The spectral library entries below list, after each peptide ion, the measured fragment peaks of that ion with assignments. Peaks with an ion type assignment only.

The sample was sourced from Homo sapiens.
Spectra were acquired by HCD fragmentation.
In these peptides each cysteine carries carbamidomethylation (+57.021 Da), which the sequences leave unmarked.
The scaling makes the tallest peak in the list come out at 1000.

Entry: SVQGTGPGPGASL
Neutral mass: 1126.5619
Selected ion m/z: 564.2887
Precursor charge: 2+
peak_mz,Int.,ion
132.102,139,y1
159.113,199,a2
187.108,189,b2
201.124,48,y2-H2O
219.134,590,y2
269.125,57,int(QGT-H2O)
287.136,46,int(QGT)
297.156,26,b3-H2O
313.152,22,int(GTGP)
315.166,237,b3
372.189,67,b4
444.245,216,y5
455.225,211,b5-H2O
467.227,51,int(PGPGAS)
473.236,200,b5
501.268,23,y6
512.246,47,b6-H2O
555.282,80,parent-H2O²⁺
598.322,217,y7
637.331,73,y8-H2O
655.342,1000,y8
666.322,77,b8-H2O
756.387,45,y9
795.408,79,y10-H2O
813.413,256,y10
838.402,43,b10
891.434,221,b11-H2O
909.448,131,b11
923.456,50,y11-H2O
941.479,37,y11
978.466,116,b12-H2O
996.471,94,b12
//
Chance of being right: 99%

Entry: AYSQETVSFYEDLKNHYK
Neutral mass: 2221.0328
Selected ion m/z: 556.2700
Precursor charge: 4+
peak_mz,Int.,ion
120.082,259,Imm-F
129.103,132,y1-H2O
130.088,50,y1-NH3
136.077,837,Imm-Y
147.114,101,y1
173.130,89,int(TV-CO)
201.125,51,int(TV)
207.114,1000,a2
216.100,244,int(SQ)
235.109,347,b2
265.121,57,int(YE-CO)
283.147,109,int(FY-CO)
293.116,79,int(YE)
310.178,197,y2
311.141,46,int(FY)
322.142,47,b3
345.143,102,int(SQE)
398.173,64,int(SFY)
401.736,95,y6²⁺
408.143,109,int(YED)
432.191,50,b4-H2O
446.192,46,int(SQET)
447.241,87,y3
459.250,56,y7²⁺
514.767,57,y8-H2O²⁺
523.772,99,y8²⁺
579.245,94,b5
596.299,51,y9-H2O²⁺
596.793,90,y9-NH3²⁺
605.304,632,y9²⁺
662.283,207,b6-H2O
670.327,46,y10-NH3²⁺
678.838,303,y10²⁺
680.292,115,b6
689.381,154,y5
713.348,83,y11-H2O²⁺
713.845,111,y11-NH3²⁺
722.355,865,y11²⁺
763.374,46,y12-NH3²⁺
771.890,156,y12²⁺
772.389,164,y12²⁺ M+1
802.463,123,y6
822.411,54,y13²⁺
822.914,64,y13²⁺ M+1
877.929,47,y14-H2O²⁺
878.430,56,y14-NH3²⁺
886.933,54,y14²⁺
887.438,74,y14²⁺ M+1
917.490,190,y7
1029.516,50,y8-NH3
1046.536,192,y8
1209.602,158,y9
//
Chance of being right: 99%

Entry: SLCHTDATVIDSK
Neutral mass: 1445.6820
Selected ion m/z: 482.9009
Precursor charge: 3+
peak_mz,Int.,ion
110.071,169,Imm-H
129.102,419,y1-H2O
130.086,251,y1-NH3
133.043,70,Imm-C(cam)
147.113,396,y1
173.129,1000,a2
201.123,173,b2
216.134,103,y2-H2O
229.118,39,int(ID)
234.145,630,y2
239.113,25,int(HT)
270.102,56,int(CH-CO)
298.097,265,int(CH)
331.161,52,y3-H2O
349.172,244,y3
399.144,55,int(CHT)
462.257,255,y4
498.214,26,b4
514.173,93,int(CHTD)
561.323,121,y5
615.283,26,y11-NH3²⁺
662.367,56,y6
714.286,92,b6
767.315,58,b7-H2O
785.328,115,b7
868.357,96,b8-H2O
949.484,68,y9
//
Chance of being right: 99%